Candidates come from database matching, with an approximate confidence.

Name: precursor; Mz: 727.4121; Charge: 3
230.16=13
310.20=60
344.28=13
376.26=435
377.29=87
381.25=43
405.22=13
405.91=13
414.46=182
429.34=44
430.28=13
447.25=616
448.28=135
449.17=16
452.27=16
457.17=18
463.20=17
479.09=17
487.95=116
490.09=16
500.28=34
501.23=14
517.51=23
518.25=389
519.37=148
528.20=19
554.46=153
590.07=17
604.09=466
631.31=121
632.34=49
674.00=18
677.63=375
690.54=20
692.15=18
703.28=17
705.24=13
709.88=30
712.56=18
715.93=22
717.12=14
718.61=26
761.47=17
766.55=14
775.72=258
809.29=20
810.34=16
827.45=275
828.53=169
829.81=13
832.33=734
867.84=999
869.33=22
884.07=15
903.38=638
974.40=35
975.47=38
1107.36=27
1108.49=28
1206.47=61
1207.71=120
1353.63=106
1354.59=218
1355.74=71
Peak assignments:
376.26  y_1
447.25  y_2
518.25  y_3
631.31  y_4
827.45  y_6
414.46  y_6 2+
974.40  y_7
487.95  y_7 2+
1107.36  b_6
554.46  b_6 2+
1206.47  b_7
604.09  b_7 2+
1353.63  b_8
677.63  b_8 2+
775.72  b_10 2+
867.84  b_12 2+
903.38  b_13 2+
429.34  y_2-H2O
500.28  y_3-H2O
832.33  b_11 2+ or b_4-H2O
377.29  y_1 isotope
430.28  y_2-H2O isotope
448.28  y_2 isotope
501.23  y_3-H2O isotope
519.37  y_3 isotope
632.34  y_4 isotope
828.53  y_6 isotope
Ranked matches: {"(+229.16)-YFYFQEVFPVLAAK(+229.16)": "confident, 99%"}
Molecular formula: C104[13C]8H160N18[15N]2O24 | Explained intensity: 86% | Backbone bonds with an ion: 7 of 13 | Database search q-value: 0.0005 | Species: Homo sapiens | Precursor neutral mass: 2179.214 Da | Order not shown by the fragments: Y1-E6, P9-V10

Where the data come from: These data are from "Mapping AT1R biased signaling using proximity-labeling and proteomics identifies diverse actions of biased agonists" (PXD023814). Species sampled: Homo sapiens. Sample details: material: cells (streptavidin-enriched proximity-labeled proteins); genotype: doxycycline-inducible AT1R-APEX overexpression; extract: biotin-streptavidin enrichment; method: TMT multiplexed labeling, Orbitrap. The peptides come from proteins digested with trypsin. Precursors were fragmented using CID. Low-resolution MS/MS; allow 0.5 m/z on fragment masses.